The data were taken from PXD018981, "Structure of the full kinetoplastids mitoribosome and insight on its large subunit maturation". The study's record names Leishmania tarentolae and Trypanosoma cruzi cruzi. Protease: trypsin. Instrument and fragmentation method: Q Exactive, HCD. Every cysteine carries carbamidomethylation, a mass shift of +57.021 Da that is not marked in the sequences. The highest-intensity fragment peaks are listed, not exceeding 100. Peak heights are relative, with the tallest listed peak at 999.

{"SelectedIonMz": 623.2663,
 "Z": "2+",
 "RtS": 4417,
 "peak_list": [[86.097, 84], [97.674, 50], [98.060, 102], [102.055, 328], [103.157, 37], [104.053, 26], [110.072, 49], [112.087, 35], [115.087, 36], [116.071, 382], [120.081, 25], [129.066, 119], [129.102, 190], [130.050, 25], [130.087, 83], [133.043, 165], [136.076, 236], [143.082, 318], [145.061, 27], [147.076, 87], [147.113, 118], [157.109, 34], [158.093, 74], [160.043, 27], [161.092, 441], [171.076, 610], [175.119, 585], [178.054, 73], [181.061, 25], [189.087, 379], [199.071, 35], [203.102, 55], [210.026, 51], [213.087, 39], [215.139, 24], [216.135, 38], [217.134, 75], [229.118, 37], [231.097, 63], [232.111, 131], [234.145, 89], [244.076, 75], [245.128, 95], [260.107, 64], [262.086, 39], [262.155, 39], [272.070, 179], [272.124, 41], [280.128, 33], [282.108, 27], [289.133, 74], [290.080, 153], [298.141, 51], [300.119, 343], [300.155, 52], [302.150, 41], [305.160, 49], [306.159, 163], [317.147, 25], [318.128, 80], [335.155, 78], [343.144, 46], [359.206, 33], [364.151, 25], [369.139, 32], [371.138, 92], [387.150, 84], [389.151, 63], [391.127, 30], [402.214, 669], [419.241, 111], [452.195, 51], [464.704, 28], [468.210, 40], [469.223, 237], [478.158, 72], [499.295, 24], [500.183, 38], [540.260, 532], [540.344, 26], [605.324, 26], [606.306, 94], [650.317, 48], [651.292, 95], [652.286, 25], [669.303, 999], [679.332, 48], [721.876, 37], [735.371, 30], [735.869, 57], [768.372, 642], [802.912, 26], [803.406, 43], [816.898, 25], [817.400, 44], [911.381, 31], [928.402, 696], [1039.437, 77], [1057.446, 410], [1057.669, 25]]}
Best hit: STECVEAYMR, probability 0.99
Mods: only the fixed ones
Formula: C50H80N14O19S2
Theoretical neutral mass: 1244.5166 Da
Precursor mass error: +1.2 ppm
Intensity explained: 67%
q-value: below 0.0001
From protein: Pentacotripeptide-repeat region of PRORP domain-containing protein (LtaPh_1616300, A0A640KE88)
Taxon: Leishmania tarentolae
Order not fixed by the main ion series: S1-T2
Fragment ions:
102.06: imm(E)
104.05: imm(M)
112.09: imm(R-NH3)
133.04: imm(C(cam))
136.08: imm(Y)
157.11: y1-H2O
158.09: y1-NH3
161.09: a2
171.08: b2-H2O
175.12: y1
189.09: b2
203.10: int(TE-CO)
213.09: int(TE-H2O)
229.12: int(VE)
231.10: int(TE)
232.11: int(CV-CO)
260.11: int(CV)
262.09: int(EC-CO)
272.07: int(EC-H2O)
289.13: y2-NH3
290.08: int(EC)
300.12: b3-H2O
300.16: int(VEA)
306.16: y2
318.13: b3
335.16: y5^2
364.15: int(EAY)
371.14: int(ECV-H2O)
389.15: int(ECV)
391.13: int(TEC)
452.20: y3-NH3
464.70: y7^2
469.22: y3
478.16: b4
540.26: y4
651.29: y5-H2O
669.30: y5
768.37: y6
911.38: y7-NH3
928.40: y7
1039.44: y8-H2O
1057.45: y8